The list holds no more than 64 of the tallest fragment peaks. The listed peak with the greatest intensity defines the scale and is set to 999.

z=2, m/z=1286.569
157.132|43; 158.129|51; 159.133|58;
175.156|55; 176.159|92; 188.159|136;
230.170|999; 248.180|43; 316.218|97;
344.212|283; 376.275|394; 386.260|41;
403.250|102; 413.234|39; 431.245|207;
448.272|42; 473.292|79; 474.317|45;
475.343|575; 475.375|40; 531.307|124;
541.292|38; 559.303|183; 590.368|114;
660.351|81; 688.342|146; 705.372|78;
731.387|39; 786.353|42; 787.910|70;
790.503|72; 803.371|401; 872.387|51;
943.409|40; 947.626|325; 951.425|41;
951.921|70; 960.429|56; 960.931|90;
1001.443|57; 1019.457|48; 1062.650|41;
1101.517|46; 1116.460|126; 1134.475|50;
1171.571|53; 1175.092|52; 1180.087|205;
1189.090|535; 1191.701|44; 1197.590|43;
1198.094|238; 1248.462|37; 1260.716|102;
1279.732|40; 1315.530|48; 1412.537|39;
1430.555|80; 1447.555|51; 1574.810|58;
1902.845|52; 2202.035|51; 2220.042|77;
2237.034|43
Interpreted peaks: 376.28: y1; 475.34: y2; 590.37: y3; 947.63: y4; 1062.65: y5; 1191.70: y6; 344.21: b1; 431.25: b2; 559.30: b3; 688.34: b4; 803.37: b5; 1260.72: y7-H3PO4; 413.23: b2-H2O; 541.29: b3-H2O; 872.39: b6-H3PO4; 1001.44: b7-H3PO4; 1116.46: b8-H3PO4; 316.22: a1; 403.25: a2; 531.31: a3; 660.35: a4; 473.29: int(DK(tmt)); 230.17: intact tag
Best hit: (tmt)-NSQEDS(ph)EDS(ph)EDK(tmt)DVK(tmt) (near certain, 99%)
Formula: C90[13C]12H167N22[15N]3O47P2
Calculated monoisotopic mass: 2571.1235 Da
Explained intensity: 60%
Species: Homo sapiens
Observed mass: 2571.123 Da

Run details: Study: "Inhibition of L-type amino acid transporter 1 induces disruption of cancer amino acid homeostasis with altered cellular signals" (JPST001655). The sample comes from Homo sapiens. The sample: material: biliary tract cancer cells; strain: KKU-100; time: 30 min; extract: Fe(III)-IMAC phosphopeptide enrichment. Proteins were subjected to digestion with trypsin. Note that the instrument was Q Exactive.